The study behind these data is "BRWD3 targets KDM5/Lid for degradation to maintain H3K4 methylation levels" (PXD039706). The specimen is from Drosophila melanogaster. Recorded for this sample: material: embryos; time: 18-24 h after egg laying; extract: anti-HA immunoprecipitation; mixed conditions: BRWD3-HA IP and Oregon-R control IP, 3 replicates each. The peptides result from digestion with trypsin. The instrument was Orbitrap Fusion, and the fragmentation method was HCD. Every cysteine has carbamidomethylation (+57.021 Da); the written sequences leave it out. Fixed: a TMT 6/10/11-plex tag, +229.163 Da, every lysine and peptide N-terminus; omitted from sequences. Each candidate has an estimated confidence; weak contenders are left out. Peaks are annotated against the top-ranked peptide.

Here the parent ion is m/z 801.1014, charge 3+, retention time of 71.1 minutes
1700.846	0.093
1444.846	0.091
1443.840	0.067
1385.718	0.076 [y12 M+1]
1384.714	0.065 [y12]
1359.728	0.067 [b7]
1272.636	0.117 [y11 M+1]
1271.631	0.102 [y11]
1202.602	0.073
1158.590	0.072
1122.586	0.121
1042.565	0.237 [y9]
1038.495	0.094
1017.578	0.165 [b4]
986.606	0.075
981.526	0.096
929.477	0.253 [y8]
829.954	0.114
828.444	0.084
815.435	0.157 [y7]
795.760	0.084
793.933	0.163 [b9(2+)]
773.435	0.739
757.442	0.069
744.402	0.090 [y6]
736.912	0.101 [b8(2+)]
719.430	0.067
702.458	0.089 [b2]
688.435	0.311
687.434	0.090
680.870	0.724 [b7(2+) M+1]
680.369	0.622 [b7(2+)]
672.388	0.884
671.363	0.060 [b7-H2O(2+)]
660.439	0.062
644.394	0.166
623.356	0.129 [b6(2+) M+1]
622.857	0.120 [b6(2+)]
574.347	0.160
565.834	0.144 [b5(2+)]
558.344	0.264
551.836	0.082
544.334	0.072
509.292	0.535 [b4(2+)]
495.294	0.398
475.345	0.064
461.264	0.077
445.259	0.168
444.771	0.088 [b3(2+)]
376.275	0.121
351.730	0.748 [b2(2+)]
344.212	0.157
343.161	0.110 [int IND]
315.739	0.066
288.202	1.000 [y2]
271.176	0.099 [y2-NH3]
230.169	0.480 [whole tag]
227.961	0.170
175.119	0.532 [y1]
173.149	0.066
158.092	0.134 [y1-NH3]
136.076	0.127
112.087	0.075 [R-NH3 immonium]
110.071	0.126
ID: KDWEINDLNAQVNDLR (confidence 0.99)
Chemical formula: C99[13C]8H171N27[15N]2O33; Calculated mass: 2400.2803 Da; Mass error: +0.9 ppm; Order taken from the database: K1-D2, Q11-D14